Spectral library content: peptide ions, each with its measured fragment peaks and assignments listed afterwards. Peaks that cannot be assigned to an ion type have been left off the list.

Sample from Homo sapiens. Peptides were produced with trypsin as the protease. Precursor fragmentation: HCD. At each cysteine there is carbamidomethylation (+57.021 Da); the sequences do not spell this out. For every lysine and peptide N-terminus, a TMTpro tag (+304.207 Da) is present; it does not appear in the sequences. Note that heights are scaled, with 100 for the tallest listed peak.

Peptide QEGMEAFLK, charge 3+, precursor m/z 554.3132
120.081 / 100 [Imm-F]
161.074 / 3 [internal GM-CO]
173.092 / 3 [internal EA-CO]
189.068 / 3 [internal GM]
201.086 / 3 [internal EA]
261.090 / 7 [internal ME]
305.215 / 8 [cleaved tag]
433.274 / 21 [b1]
451.321 / 96 [y1]
562.316 / 12 [b2]
564.404 / 52 [y2]
601.327 / 5 [b3-H2O]
619.337 / 88 [b3]
711.471 / 14 [y3]
722.381 / 11 [a4]
750.377 / 42 [b4]
782.510 / 5 [y4]
851.425 / 6 [a5]
879.419 / 41 [b5]
922.462 / 4 [a6]
950.455 / 33 [b6]
1097.528 / 5 [b7]
Match confidence: 0.99

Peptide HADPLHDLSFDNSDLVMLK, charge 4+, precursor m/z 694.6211
110.071 / 21 [Imm-H]
120.080 / 12 [Imm-F]
221.640 / 6 [b1++]
253.092 / 7 [internal HD]
305.215 / 8 [cleaved tag]
314.673 / 21 [b3++]
442.274 / 12 [b1]
451.321 / 100 [y1]
488.269 / 8 [b6++]
513.311 / 9 [b2]
518.262 / 7 [b11+++]
518.596 / 8 [b11+++ 13C]
545.783 / 47 [b7++]
564.404 / 69 [y2]
602.325 / 24 [b8++]
628.337 / 78 [b3]
636.835 / 22 [b9-H2O++]
645.840 / 20 [b9++]
710.369 / 10 [b10-H2O++]
710.869 / 10 [b10-H2O++ 13C]
776.888 / 34 [b11++]
777.389 / 36 [b11++ 13C]
794.515 / 10 [y4]
833.910 / 11 [b12++]
834.410 / 14 [b12++ 13C]
838.473 / 22 [b5]
926.433 / 23 [b14-NH3++]
934.938 / 57 [b14++]
935.439 / 84 [b14++ 13C]
975.539 / 7 [b6]
1090.561 / 6 [b7]
Match confidence: 0.99